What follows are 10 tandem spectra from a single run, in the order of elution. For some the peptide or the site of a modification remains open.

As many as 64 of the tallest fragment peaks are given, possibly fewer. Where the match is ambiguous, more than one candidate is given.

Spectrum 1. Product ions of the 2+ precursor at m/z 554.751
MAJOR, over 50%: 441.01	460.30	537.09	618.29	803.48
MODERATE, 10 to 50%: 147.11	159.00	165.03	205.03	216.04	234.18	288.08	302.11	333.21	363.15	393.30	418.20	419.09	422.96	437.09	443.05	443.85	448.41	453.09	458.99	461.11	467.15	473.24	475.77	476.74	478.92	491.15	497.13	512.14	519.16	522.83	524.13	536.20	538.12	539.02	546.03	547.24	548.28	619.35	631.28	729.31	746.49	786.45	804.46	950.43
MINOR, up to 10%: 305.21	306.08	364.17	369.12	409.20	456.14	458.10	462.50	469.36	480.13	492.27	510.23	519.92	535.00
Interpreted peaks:
147.11,y1 +K
234.18,y2 +S
460.30,y4 +PE
547.24,y5 +S
618.29,y6 +A
746.49,y7 +Q
803.48,y8 +G
950.43,y9 +M[Oxidation]
475.77,y9++
159.00,b2 +AS
491.15,b5 +M[Oxidation]GQ
288.08,b3-H2O
473.24,b5-H2O
631.28,b7-H2O
363.15,b4 or y3
729.31,b8-NH3 or y7-NH3
546.03,precursor-H2O++
461.11,y4 iso1
548.28,y5 iso1
619.35,y6 iso1
804.46,y8 iso1
Match: ASM[Oxidation]GQASPESK (0.99)
Theoretical neutral mass: 1107.4866 Da
Bonds covered: 8 of 10

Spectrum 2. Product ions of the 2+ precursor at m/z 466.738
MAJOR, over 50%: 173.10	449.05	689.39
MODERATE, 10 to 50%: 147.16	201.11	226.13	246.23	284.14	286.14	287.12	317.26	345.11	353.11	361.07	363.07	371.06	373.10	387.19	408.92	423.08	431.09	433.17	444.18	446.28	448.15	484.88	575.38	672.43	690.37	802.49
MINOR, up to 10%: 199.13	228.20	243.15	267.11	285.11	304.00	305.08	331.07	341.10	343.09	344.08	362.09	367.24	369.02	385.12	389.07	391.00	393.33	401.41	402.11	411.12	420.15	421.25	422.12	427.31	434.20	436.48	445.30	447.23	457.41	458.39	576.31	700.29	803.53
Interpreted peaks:
147.16,y1 +K
173.10,b2 +GD
317.26,b4 +SG
431.09,b5 +N
Match: GDSGNELLK (0.40); EKEPSTNK (0.20)

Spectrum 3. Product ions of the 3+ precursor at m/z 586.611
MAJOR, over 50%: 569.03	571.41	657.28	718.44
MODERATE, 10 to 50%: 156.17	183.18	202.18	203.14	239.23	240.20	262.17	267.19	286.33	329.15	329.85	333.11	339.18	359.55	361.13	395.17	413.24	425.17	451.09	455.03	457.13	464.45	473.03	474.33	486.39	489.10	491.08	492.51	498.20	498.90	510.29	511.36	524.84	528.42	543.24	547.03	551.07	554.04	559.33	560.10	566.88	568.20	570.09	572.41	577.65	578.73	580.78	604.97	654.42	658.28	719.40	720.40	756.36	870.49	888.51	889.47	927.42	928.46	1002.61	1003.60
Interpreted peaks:
262.17,y2 +DK
361.13,y3 +V
474.33,y4 +I
571.41,y5 +P
286.33,y5++
718.44,y6 +M[Oxidation]
888.51,y8 +GI
1002.61,y9 +N
267.19,b2 +HE
395.17,b3 +Q
510.29,b4 +D
657.28,b5 +M[Oxidation]
329.15,b5++
756.36,b6 +V
927.42,b8 +NG
464.45,b8++
239.23,a2
870.49,b7 or y8-H2O
580.78,precursor-H2O+++
572.41,y5 iso1
658.28,b5 iso1
719.40,y6 iso1
889.47,y8 iso1
928.46,b8 iso1
1003.60,y9 iso1
Match: HEQDM[Oxidation]VNGIM[Oxidation]PIVDK (0.99)
Theoretical neutral mass: 1756.8124 Da
Bonds covered: 12 of 14

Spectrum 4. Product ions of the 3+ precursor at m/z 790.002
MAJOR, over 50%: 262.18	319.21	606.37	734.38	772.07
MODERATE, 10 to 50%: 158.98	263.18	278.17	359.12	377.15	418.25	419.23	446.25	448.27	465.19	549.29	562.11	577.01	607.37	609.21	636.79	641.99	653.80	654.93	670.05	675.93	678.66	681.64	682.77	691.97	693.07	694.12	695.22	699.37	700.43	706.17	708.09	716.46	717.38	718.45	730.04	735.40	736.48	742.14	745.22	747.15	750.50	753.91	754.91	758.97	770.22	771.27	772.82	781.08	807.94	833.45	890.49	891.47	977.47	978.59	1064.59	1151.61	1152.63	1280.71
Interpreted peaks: no assignments
Match: no reliable match

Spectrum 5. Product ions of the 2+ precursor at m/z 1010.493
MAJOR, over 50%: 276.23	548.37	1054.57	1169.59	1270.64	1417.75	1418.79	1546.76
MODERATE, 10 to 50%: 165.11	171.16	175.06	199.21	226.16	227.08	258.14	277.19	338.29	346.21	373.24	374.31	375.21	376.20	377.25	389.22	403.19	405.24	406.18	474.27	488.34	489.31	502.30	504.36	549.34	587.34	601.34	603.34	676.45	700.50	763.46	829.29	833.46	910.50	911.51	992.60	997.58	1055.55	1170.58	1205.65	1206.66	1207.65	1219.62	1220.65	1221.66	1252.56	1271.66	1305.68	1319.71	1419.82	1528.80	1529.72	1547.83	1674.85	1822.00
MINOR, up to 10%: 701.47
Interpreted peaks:
175.06,y1 +R
338.29,y2 +Y
548.37,y4 +PL
676.45,y5 +Q
763.46,y6 +S
910.50,y7 +F
997.58,y8 +S
1054.57,y9 +G
1169.59,y10 +D
1270.64,y11 +T
1417.75,y12 +F
1546.76,y13 +E
1674.85,y14 +Q
1822.00,y15 +F
199.21,b2 +VV
346.21,b3 +F
474.27,b4 +Q
603.34,b5 +E
1252.56,y11-H2O
700.50,y12-H2O++
1528.80,y13-H2O
833.46,b7-H2O
171.16,a2
549.34,y4 iso1
911.51,y7 iso1
1055.55,y9 iso1
1170.58,y10 iso1
1271.66,y11 iso1
1418.79,y12 iso1
1547.83,y13 iso1
Match: VVFQEFTDGSFSQPLYR (0.99)
Theoretical neutral mass: 2018.9738 Da
Bonds covered: 14 of 16

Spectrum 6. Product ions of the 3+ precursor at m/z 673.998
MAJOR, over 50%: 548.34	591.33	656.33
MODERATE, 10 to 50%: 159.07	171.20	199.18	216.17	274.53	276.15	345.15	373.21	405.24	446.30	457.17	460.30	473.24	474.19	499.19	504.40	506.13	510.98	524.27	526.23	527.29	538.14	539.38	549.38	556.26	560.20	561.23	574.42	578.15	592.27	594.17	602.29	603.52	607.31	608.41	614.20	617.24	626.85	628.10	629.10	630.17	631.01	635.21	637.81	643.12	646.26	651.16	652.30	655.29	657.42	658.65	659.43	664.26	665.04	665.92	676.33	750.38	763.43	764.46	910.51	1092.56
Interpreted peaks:
548.34,y4
676.33,y5 +Q
763.43,y6 +S
910.51,y7 +F
499.19,y8++ +S
199.18,b2 +VV
750.38,b6
1092.56,b10-H2O
171.20,a2
446.30,a4
549.38,y4 iso1
764.46,y6 iso1
Match: VVFQEFTDGSFSQPLYR (0.99)
Theoretical neutral mass: 2018.9738 Da
Bonds covered: 7 of 16

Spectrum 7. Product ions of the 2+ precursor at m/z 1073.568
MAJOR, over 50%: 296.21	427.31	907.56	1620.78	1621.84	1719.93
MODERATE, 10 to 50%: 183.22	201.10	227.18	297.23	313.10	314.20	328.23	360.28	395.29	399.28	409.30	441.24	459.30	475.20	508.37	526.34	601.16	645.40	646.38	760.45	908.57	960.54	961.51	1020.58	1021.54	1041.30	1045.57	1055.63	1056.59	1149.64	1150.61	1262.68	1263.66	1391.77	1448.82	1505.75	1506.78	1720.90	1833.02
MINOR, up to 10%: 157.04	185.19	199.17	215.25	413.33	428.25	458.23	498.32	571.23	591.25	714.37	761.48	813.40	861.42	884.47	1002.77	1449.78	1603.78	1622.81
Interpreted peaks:
360.28,y3 +NVK
459.30,y4 +V
645.40,y6 +GE
760.45,y7 +D
907.56,y8 +F
1020.58,y9 +L
1149.64,y10 +E
1262.68,y11 +L
1391.77,y12 +E
1448.82,y13 +G
1505.75,y14 +G
1620.78,y15 +D
1719.93,y16 +V
1833.02,y17 +L
201.10,b2 +VT
314.20,b3 +I
427.31,b4 +L
526.34,b5 +V
884.47,b9
441.24,y4-H2O
1603.78,y15-NH3
183.22,b2-H2O
296.21,b3-H2O
409.30,b4-H2O
508.37,b5-H2O
399.28,a4
498.32,a5
428.25,b4 iso1
646.38,y6 iso1
761.48,y7 iso1
908.57,y8 iso1
1021.54,y9 iso1
1150.61,y10 iso1
1263.66,y11 iso1
1449.78,y13 iso1
1506.78,y14 iso1
1621.84,y15 iso1
1720.90,y16 iso1
Match: VTILVDGGELELFDGEVNVK (0.99)
Theoretical neutral mass: 2145.1205 Da
Bonds covered: 15 of 19

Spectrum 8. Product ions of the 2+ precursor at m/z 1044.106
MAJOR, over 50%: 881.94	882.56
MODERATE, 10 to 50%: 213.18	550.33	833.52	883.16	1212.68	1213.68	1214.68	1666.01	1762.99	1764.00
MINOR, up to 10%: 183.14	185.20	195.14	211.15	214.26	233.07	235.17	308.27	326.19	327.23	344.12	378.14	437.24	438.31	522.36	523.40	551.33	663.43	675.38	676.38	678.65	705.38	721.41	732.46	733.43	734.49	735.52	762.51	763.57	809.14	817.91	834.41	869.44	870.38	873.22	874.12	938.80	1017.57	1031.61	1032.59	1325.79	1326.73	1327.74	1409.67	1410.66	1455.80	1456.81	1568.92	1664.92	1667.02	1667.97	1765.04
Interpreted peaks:
675.38,y6
732.46,y7 +G
869.44,y8 +H
1212.68,y11 +PVF
1325.79,y12 +L
663.43,y12++
1664.92,y15 +PLE
881.94,y16++ +P
213.18,b2 +LV
326.19,b3 +L
762.51,b7
195.14,b2-H2O
308.27,b3-H2O
185.20,a2
Match: LVLPPLELPVFHGPGNLFK (0.90)
Theoretical neutral mass: 2086.1979 Da
Bonds covered: 8 of 18

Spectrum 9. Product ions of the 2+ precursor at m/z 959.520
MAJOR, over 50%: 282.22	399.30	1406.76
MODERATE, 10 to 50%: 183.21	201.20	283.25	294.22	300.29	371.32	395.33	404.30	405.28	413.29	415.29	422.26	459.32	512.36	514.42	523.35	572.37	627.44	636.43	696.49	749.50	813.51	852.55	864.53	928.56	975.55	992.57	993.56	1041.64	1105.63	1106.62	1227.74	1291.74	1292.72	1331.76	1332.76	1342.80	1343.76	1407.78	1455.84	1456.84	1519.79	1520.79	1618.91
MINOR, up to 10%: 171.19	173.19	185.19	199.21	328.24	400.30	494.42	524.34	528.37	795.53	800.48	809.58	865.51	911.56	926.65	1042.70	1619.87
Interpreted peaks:
294.22,y2 +M[Oxidation]K
422.26,y3 +Q
523.35,y4 +T
636.43,y5 +L
749.50,y6 +I
864.53,y7 +D
992.57,y8 +Q
1105.63,y9 +L
1291.74,y10 +W
1406.76,y11 +D
1519.79,y12 +I
1618.91,y13 +V
201.20,b2 +VT
300.29,b3 +V
399.30,b4 +V
512.36,b5 +I
627.44,b6 +D
813.51,b7 +W
926.65,b8 +L
404.30,y3-H2O
405.28,y3-NH3
975.55,y8-NH3
183.21,b2-H2O
282.22,b3-H2O
494.42,b5-H2O
795.53,b7-H2O
173.19,a2
371.32,a4
400.30,b4 iso1
524.34,y4 iso1
865.51,y7 iso1
993.56,y8 iso1
1106.62,y9 iso1
1292.72,y10 iso1
1407.78,y11 iso1
1520.79,y12 iso1
1619.87,y13 iso1
Match: VTVVIDWLQDILTQM[Oxidation]K (0.99)
Theoretical neutral mass: 1917.0281 Da
Bonds covered: 13 of 15

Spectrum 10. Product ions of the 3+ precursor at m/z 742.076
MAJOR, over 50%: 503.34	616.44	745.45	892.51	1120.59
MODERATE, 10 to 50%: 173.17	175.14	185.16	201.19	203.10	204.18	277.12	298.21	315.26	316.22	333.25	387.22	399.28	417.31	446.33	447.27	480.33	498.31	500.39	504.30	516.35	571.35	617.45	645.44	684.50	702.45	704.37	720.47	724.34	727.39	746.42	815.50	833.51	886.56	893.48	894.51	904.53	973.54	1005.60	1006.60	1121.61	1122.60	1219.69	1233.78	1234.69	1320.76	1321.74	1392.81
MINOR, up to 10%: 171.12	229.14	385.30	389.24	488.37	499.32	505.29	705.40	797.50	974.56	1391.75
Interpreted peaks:
204.18,y2 +GK
333.25,y3 +E
446.33,y4 +L
503.34,y5 +G
616.44,y6 +I
745.45,y7 +E
892.51,y8 +F
1005.60,y9 +L
1120.59,y10 +D
1233.78,y11 +L
1320.76,y12 +S
1391.75,y13 +A
203.10,b2 +TT
316.22,b3 +L
417.31,b4 +T
516.35,b5 +V
720.47,b7 +FG
833.51,b8 +L
1219.69,b12
727.39,y7-H2O
185.16,b2-H2O
298.21,b3-H2O
399.28,b4-H2O
498.31,b5-H2O
645.44,b6-H2O
702.45,b7-H2O
815.50,b8-H2O
886.56,b9-H2O
973.54,b10-H2O
175.14,a2
389.24,a4
488.37,a5
904.53,b9 or y17++
499.32,b5-H2O iso1
504.30,y5 iso1
746.42,y7 iso1
893.48,y8 iso1
1006.60,y9 iso1
1121.61,y10 iso1
1234.69,y11 iso1
1321.74,y12 iso1
Match: TTLTVFGLASLDLFEIGLEGK (0.99)
Theoretical neutral mass: 2223.2039 Da
Bonds covered: 17 of 20

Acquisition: Sample conditions: material: plasma extracellular vesicles. The digestion used trypsin. Fragmentation: HCD; instrument: Orbitrap Fusion Lumos. The fragment scans are low resolution (about ±0.5 m/z).